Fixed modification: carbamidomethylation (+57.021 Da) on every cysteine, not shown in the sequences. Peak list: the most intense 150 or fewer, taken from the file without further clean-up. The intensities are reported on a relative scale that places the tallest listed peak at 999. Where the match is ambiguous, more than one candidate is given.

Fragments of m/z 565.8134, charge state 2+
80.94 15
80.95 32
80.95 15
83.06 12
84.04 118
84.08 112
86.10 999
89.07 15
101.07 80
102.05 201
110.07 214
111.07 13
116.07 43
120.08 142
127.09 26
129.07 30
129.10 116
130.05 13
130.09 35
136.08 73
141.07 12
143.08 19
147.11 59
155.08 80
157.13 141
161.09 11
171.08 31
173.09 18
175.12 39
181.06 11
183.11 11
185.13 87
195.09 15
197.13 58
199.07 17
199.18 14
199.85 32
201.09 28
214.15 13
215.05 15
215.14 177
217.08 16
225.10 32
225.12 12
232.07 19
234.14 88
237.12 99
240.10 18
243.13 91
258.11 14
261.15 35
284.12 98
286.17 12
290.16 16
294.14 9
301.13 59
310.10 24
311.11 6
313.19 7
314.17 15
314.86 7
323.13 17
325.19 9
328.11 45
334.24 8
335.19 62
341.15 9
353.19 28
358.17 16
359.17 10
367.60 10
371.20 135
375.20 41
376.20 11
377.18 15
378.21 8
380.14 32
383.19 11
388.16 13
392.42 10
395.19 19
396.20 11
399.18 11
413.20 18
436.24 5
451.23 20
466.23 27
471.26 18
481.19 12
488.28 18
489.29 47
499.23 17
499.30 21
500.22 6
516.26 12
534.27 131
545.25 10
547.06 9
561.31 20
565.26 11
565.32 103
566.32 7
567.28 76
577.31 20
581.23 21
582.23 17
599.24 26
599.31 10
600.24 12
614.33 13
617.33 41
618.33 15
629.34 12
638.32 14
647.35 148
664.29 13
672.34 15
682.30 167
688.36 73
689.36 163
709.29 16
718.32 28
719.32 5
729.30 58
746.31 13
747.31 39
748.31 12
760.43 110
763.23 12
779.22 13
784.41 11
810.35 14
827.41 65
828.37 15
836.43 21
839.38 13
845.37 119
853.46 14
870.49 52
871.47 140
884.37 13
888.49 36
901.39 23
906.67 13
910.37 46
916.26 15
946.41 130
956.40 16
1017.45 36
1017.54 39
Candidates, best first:
1) IEQLLYHSK (confidence 0.99)
Modified residues: none
Bond coverage: 7 of 8
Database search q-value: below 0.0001
Observed mass: 1129.612 Da
Residues whose order the peaks leave open: Q3-L4
Fragment assignments: 84.04 (imm(E-18)), 84.08 (imm(K-17)), 86.10 (imm(L/I)), 101.07 (imm(Q)), 102.05 (imm(E)), 110.07 (imm(H)), 111.07 (imm(H) 13C), 129.10 (y1-18), 130.09 (y1-17), 136.08 (imm(Y)), 147.11 (y1), 215.14 (a2), 225.10 (int(HS)), 225.12 (b2-18), 234.14 (y2), 240.10 (int(EQ-18)), 243.13 (b2), 258.11 (int(EQ)), 301.13 (int(YH)), 353.19 (y3-18), 371.20 (y3), 388.16 (int(YHS)), 436.24 (y7-17(2+)), 516.26 (y4-18), 534.27 (y4), 629.34 (y5-18), 647.35 (y5), 870.49 (y7-18), 871.47 (y7-17), 888.49 (y7), 1017.54 (y8)
Likely also present: LATYDTMTSK (2+, m/z 565.77): 185.13 (b2), 286.17 (b3), 335.19 (y3), 466.23 (y4), 567.28 (y5), 682.30 (y6), 845.37 (y7), 946.41 (y8)

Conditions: The biological source of the sample is Schistosoma mansoni. Sample details: material: esophageal fragment of adult worm; time: adult, 45 days after mouse infection. Protein cleavage by trypsin. Data acquired on Q Exactive HF.